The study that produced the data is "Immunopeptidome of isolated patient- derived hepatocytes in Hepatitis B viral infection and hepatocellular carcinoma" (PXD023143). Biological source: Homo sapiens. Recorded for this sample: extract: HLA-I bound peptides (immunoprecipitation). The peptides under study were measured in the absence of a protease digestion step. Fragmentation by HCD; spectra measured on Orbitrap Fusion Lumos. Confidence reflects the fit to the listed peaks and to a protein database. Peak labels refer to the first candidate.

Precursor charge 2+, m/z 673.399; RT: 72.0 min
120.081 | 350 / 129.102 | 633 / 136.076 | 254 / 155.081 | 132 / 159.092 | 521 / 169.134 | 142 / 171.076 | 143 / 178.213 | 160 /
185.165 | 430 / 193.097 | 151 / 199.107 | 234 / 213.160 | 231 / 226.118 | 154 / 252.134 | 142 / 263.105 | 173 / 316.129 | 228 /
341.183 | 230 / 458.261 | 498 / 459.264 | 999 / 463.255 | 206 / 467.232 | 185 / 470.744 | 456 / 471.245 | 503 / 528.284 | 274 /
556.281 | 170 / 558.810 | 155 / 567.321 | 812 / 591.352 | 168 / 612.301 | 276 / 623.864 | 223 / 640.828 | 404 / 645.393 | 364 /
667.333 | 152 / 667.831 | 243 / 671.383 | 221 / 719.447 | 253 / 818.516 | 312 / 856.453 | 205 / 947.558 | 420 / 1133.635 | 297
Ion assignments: 567.321 y9^2, 159.092 imm(W), 185.165 a2, 947.558 y8, 120.081 imm(F), 818.516 y7, 1133.635 y9, 528.284 b4, 719.447 y6, 213.160 b2, 623.864 y10^2, 463.255 y4, 591.352 y5, 558.810 y9-NH3^2
Plausible peptides:
  VLWEVKKPFSI, confident
Modified residues: none; Molecular formula: C67H104N14O15; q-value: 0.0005